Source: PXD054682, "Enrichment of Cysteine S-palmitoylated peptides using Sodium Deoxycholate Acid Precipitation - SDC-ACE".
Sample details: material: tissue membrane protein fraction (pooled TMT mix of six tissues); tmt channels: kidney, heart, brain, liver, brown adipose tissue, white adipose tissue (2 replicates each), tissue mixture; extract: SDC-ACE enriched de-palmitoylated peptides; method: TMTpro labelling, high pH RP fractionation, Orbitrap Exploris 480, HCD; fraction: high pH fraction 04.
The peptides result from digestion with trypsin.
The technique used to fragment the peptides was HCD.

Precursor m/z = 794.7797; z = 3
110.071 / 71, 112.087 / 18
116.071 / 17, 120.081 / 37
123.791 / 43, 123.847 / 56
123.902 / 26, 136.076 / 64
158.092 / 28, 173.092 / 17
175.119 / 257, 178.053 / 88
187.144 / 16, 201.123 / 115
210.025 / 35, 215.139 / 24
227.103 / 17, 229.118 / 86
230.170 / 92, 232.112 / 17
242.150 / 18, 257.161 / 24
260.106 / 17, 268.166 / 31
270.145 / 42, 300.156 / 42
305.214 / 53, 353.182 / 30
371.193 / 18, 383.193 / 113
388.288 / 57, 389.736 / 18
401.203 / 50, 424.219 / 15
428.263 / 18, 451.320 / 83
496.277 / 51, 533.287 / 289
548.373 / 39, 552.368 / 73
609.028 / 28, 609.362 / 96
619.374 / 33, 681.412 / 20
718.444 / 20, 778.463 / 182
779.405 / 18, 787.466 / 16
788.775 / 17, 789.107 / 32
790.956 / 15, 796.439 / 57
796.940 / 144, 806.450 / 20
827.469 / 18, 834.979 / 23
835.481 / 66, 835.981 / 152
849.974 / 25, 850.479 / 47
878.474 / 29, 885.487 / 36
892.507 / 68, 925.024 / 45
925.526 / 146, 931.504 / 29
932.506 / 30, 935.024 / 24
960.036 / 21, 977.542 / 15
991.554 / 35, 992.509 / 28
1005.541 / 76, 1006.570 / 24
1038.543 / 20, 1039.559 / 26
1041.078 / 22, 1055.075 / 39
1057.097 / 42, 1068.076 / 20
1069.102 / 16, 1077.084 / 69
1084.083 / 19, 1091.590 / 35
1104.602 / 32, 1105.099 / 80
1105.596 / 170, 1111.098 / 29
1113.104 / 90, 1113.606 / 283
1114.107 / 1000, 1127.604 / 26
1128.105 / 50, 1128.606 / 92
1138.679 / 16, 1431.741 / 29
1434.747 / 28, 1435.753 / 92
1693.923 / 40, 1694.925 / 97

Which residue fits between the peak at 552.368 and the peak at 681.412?
Taking the difference yields 129.044, in agreement with glutamate (E), residue mass 129.043.

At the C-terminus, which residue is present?
Residue: lysine (K).

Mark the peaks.
y1 451.320, y2 552.368, y3 681.412, y4 778.463, y4^2 389.736, y5 892.507, y9^2 849.974, y10^2 885.487, y11^2 935.024, b2 229.118, b3 300.156, b4 401.203, y14-NH3^2 1069.102, b4-H2O 383.193, b5-H2O 496.277, a2 201.123, parent-H2O^3 788.775, parent-NH3^3 789.107, cleaved tag 305.214, y9^2 M+1 850.479

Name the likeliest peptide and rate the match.
- DIATIVADK[TMTpro]C[Carbamidomethyl]VNPETK[TMTpro] (secure)

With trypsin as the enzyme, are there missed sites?
The sequence shows 1: after K9.

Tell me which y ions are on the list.
y1, y2, y3, y4, y5, y9, y10 and y11.

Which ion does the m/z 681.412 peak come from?
The ion at m/z 681.412 is y3, corresponding to the last 3 residues (ETK), charge 1+.

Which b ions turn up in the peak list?
b2, b3 and b4.